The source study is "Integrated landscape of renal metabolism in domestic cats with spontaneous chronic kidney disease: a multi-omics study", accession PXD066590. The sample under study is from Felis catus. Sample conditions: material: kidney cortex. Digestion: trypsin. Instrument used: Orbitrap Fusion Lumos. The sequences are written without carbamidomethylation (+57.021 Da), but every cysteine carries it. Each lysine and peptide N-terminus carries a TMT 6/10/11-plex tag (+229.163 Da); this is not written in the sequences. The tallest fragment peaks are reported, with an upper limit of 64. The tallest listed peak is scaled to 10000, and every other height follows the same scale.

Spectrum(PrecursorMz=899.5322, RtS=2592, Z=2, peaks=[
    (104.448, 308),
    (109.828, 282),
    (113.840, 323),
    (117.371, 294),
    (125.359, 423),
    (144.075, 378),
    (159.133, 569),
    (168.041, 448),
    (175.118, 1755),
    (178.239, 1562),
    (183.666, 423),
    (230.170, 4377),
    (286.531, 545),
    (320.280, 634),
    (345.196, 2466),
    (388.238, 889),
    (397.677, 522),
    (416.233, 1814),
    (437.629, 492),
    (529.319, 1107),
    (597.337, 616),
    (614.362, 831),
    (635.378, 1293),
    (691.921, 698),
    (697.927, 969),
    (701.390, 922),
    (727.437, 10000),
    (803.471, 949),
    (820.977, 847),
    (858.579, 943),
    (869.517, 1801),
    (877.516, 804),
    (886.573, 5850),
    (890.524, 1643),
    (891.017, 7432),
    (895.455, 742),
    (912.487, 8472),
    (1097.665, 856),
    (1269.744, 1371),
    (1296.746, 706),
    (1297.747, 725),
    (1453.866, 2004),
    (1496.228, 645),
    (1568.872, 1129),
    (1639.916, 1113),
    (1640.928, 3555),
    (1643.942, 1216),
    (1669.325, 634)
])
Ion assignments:
  175.118 y1
  614.362 y5
  701.390 y6
  912.487 y8
  1269.744 y9
  635.378 y9²⁺
  691.921 y10²⁺
  1453.866 y11
  727.437 y11²⁺
  345.196 b1
  416.233 b2
  529.319 b3
  886.573 b4
  1097.665 b6
  697.927 b9²⁺
  597.337 y5-NH3
  895.455 y8-NH3
  803.471 b11-H2O²⁺
  388.238 a2
  858.579 a4
  890.524 p-H2O²⁺
  891.017 p-NH3²⁺
  230.170 tag ion
Rank 1: DALKPNSPLTQR
Estimated confidence: 0.99
Calculated monoisotopic mass: 1797.0514 Da
Explained intensity: 74%
Bonds covered: 8 of 11
Taxon: Felis catus
Neutral mass: 1797.050 Da
Order not shown by the fragments: P5-N6, P8-L9, T10-Q11